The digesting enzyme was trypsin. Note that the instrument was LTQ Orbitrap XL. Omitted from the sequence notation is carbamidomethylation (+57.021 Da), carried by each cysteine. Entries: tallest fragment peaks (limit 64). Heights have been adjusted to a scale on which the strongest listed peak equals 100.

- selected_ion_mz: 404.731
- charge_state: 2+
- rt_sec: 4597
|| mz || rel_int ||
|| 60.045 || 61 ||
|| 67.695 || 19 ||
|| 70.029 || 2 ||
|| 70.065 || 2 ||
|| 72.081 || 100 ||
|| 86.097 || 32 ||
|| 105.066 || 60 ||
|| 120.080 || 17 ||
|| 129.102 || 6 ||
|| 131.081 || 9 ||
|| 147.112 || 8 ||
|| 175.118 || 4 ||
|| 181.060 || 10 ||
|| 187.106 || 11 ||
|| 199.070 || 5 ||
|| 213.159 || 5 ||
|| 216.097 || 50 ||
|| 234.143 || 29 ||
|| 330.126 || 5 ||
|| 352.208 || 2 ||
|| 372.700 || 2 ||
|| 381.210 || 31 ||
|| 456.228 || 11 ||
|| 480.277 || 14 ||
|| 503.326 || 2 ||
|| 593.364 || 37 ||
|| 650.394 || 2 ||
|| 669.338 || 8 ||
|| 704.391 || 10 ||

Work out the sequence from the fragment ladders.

The precursor at m/z 404.731 with charge 2+ has a neutral mass of 807.447 Da.

y ions read from the C-terminal end; the starting point is water plus a proton (19.018):
y1 147.112: +128.094 = K
y2 234.143: +87.031 = S
y3 381.210: +147.067 = F
y4 480.277: +99.067 = V
y5 593.364: +113.087 = L/I
Final y -> MH+: 215.09 = a gap, perhaps N + T, or Q + S

The steps fix (215.09 Da)LVFSK, where a mass stands for residues that they leave open. Any L could be I.

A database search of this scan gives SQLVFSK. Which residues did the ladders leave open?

- SQ: calculated 215.091, observed 215.09
Whole peptide: calculated 807.449 Da, measured 807.447.

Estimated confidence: almost certain, 99%
Matched peaks: a1 at 60.045, imm V at 72.081, imm L/I at 86.097, imm F at 120.080, y1-H2O at 129.102, y1 at 147.112, b2-NH3 at 199.070, internal LV at 213.159, b2 at 216.097, y2 at 234.143, y6-H2O 2+ at 352.208, y3 at 381.210, y4 at 480.277, y5 at 593.364, y6-NH3 at 704.391